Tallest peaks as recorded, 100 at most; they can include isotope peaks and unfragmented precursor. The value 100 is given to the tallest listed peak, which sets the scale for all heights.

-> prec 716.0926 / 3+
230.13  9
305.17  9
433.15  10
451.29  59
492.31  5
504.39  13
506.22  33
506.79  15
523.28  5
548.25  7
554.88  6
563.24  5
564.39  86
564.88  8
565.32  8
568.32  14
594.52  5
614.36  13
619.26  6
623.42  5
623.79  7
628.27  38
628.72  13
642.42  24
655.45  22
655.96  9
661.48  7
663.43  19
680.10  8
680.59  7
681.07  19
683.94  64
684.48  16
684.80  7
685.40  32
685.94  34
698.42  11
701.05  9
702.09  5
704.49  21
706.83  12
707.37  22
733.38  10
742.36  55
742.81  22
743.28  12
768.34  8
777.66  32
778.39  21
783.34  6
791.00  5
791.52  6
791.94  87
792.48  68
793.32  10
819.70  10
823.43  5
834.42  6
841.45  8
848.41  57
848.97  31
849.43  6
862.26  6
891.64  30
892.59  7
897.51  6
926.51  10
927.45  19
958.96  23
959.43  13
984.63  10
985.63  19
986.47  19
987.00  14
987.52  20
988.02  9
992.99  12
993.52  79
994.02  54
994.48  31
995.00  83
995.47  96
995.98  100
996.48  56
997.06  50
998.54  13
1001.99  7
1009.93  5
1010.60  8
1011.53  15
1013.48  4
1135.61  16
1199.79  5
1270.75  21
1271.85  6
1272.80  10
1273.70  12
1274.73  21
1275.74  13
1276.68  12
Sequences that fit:
1. (+304.21)-C(+57.02)K(+304.21)NPFNNVIK(+304.21) (99%)
Modified residues: a TMTpro tag on the N-terminus, carbamidomethylation on C1, a TMTpro tag on K2 and a TMTpro tag on K10
Formula: C78[13C]21H163N19[15N]6O24S
Precursor error: +0.4 ppm
Precursor neutral mass: 2145.256 Da
Annotated peaks:
451.29  y1
564.39  y2
663.43  y3
777.66  y4
891.64  y5
1135.61  y7
568.32  y7(2+)
841.45  y9(2+)
897.51  b2
1011.53  b3
506.22  b3(2+)
554.88  b4(2+)
628.27  b5(2+)
685.40  b6(2+)
742.36  b7(2+)
791.94  b8(2+)
848.41  b9(2+)
993.52  b3-18
733.38  b7-18(2+)
892.59  y5 iso1

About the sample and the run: Sample organism: Streptomyces formicae. Sample conditions: material: whole-cell biomass; medium: SFM agar; time: 5 days growth. Proteins were digested with trypsin. Measured on Orbitrap Eclipse (CID). MS2 resolution: low (0.5 m/z tolerance).